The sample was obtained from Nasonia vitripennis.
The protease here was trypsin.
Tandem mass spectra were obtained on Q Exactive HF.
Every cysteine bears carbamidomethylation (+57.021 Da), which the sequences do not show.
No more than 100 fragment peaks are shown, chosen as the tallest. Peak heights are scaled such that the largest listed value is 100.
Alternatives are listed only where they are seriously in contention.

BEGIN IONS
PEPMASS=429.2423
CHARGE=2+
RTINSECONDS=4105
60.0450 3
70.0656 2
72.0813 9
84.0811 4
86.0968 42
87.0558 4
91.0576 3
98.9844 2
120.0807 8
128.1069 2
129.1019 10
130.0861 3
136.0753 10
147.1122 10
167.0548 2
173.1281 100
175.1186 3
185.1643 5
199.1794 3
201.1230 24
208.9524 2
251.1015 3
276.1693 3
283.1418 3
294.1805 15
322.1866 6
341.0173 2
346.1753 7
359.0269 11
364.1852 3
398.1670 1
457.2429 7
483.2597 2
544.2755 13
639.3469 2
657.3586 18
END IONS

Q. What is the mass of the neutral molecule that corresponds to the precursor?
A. Mass (neutral) 856.470 Da, computed as (m/z − 1.00728) × 2.

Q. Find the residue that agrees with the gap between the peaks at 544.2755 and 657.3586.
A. Between the peaks lies a gap of 113.0831, matching leucine or isoleucine (L/I), for which the residue mass is 113.0841.

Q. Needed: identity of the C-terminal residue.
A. The residue is lysine (K).

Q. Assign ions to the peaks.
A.
147.1122: y1+ +K
294.1805: y2+ +F
457.2429: y3+ +Y
544.2755: y4+ +S
657.3586: y5+ +L
201.1230: b2+ +SL
129.1019: y1-H2O+
130.0861: y1-NH3+
276.1693: y2-H2O+
639.3469: y5-H2O+
60.0450: a1+
173.1281: a2+
251.1015: internal SY
346.1753: internal LSY-H2O
364.1852: internal LSY
398.1670: internal SYF
84.0811: immonium K-NH3
86.0968: immonium L/I
120.0807: immonium F
136.0753: immonium Y

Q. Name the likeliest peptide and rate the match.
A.
- SLLSYFK, almost certain, 99%